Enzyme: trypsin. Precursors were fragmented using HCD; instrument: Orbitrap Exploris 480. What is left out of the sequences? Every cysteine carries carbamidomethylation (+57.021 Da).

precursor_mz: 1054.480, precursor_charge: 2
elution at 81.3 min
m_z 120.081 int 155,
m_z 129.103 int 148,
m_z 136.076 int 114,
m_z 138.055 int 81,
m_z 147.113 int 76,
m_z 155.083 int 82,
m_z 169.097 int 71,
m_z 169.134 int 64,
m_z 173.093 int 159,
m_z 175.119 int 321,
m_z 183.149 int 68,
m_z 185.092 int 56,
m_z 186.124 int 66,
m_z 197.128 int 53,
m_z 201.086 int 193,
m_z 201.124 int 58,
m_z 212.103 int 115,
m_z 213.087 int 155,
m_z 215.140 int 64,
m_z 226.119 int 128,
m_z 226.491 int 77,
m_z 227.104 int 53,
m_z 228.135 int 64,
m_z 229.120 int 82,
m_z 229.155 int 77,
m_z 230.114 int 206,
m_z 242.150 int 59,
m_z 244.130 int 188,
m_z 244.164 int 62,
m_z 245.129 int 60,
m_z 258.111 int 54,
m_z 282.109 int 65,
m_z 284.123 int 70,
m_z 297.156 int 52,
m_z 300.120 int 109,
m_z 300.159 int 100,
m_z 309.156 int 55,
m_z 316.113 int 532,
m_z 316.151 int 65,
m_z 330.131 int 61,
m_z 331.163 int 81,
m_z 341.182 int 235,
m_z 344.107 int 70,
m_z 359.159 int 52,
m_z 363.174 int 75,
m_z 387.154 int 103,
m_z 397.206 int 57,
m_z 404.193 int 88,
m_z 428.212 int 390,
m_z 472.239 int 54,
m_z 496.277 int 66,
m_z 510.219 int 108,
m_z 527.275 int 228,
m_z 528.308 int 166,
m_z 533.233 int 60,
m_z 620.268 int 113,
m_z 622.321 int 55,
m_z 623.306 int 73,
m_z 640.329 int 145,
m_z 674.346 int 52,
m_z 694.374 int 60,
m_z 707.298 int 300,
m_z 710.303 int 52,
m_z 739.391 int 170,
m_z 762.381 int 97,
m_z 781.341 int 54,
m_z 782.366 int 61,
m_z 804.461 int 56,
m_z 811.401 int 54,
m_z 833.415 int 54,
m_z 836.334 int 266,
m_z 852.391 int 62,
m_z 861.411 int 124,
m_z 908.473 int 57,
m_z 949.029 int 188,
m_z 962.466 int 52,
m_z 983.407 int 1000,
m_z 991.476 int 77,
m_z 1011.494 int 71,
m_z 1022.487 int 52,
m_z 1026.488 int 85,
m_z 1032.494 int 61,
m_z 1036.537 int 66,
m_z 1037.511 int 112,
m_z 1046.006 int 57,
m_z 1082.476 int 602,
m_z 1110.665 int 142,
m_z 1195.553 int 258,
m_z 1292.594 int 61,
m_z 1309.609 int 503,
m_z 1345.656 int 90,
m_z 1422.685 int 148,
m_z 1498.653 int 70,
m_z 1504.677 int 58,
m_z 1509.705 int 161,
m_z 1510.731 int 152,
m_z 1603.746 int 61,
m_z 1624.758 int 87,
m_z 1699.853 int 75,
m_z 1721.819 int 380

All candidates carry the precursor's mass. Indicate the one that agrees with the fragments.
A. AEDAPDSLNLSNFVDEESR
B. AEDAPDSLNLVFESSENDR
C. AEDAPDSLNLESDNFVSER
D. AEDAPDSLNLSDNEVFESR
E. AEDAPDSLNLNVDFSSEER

B fits best. How many b and y ions match? 13 for A, 19 for B, 13 for C, 13 for D and 13 for E.

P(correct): 99%
Fragment assignments: 120.08 Imm-F | 169.10 int. AP | 173.09 a2 | 175.12 y1 | 185.09 int. PD-28 | 201.09 b2 | 201.12 int. SL | 213.09 int. PD | 228.14 int. LN | 282.11 int. PDS-18 | 284.12 int. DAP | 300.12 int. PDS | 316.11 b3 | 316.15 int. DSL | 359.16 a4 | 387.15 b4 | 404.19 y3 | 533.23 y4 | 620.27 y5 | 640.33 int. PDSLNL | 707.30 y6 | 781.34 b8-18 | 836.33 y7 | 852.39 y15-18^2 | 861.41 y15^2 | 983.41 y8 | 1026.49 b10 | 1082.48 y9 | 1195.55 y10 | 1292.59 y11-17 | 1309.61 y11 | 1422.69 y12 | 1509.71 y13 | 1624.76 y14 | 1721.82 y15